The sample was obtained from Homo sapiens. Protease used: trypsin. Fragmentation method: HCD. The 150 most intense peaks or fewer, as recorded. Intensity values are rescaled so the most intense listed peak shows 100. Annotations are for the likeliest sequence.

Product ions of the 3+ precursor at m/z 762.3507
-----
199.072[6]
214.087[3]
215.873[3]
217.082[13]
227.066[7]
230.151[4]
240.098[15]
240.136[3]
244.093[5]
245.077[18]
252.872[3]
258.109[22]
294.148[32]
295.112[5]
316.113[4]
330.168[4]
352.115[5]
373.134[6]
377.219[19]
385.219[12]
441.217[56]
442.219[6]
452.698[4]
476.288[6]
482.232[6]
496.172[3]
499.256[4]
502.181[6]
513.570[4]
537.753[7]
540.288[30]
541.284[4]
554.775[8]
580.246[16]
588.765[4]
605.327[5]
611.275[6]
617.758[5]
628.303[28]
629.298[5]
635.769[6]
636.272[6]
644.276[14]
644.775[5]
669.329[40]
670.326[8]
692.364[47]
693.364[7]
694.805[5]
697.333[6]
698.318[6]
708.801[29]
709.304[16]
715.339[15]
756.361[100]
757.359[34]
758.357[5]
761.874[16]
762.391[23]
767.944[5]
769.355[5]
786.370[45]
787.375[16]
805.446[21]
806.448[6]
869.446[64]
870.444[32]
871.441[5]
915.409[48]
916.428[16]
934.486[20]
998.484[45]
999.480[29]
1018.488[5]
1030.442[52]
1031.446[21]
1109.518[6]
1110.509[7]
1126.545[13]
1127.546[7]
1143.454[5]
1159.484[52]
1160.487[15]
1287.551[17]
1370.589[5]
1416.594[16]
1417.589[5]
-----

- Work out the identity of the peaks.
  294.148 → y2 +M(+15.99)K
441.217 → y3 +F
540.288 → y4 +V
669.329 → y5 +E
756.361 → y6 +S
869.446 → y7 +L
998.484 → y8 +E
1126.545 → y9 +Q
385.219 → b3 +KQQ
499.256 → b4 +N
628.303 → b5 +E
715.339 → b6 +S
786.370 → b7 +A
915.409 → b8 +E
1030.442 → b9 +D
1159.484 → b10 +E
580.246 → b10^2
1287.551 → b11 +Q
644.276 → b11^2
1416.594 → b12 +E
708.801 → b12^2
230.151 → y2-CH4SO
377.219 → y3-CH4SO
476.288 → y4-CH4SO
605.327 → y5-CH4SO
692.364 → y6-CH4SO
805.446 → y7-CH4SO
934.486 → y8-CH4SO
1109.518 → y9-NH3
554.775 → y9-H2O^2
240.136 → b2-NH3
482.232 → b4-NH3
611.275 → b5-NH3
697.333 → b6-H2O
698.318 → b6-NH3
769.355 → b7-NH3
635.769 → b11-NH3^2
199.072 → internal-ES-H2O
217.082 → internal-ES
227.066 → internal-ED-H2O
240.098 → internal-EQ-H2O
244.093 → internal-NE
245.077 → internal-ED
258.109 → internal-EQ
295.112 → internal-FM(+15.99)
316.113 → internal-AED
330.168 → internal-ELS
373.134 → internal-DEQ
502.181 → internal-EDEQ
442.219 → y3 isotope
636.272 → b11-NH3^2 isotope
644.775 → b11^2 isotope
693.364 → y6-CH4SO isotope
709.304 → b12^2 isotope
757.359 → y6 isotope
758.357 → y6 2nd isotope
787.375 → b7 isotope
806.448 → y7-CH4SO isotope
870.444 → y7 isotope
871.441 → y7 2nd isotope
999.480 → y8 isotope
1031.446 → b9 isotope
1127.546 → y9 isotope
1160.487 → b10 isotope
1417.589 → b12 isotope

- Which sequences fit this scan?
  KQQNESAEDEQELSEVFM(+15.99)K (very strong, 99%)

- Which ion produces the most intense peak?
  mz=756.361; ion=y6; description=the last 6 residues (SEVFMK), charge 1+

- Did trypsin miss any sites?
  1, C-terminal to K1.

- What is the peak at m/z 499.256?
  m/z 499.256 is b4: the first 4 residues (KQQN), charge 1+.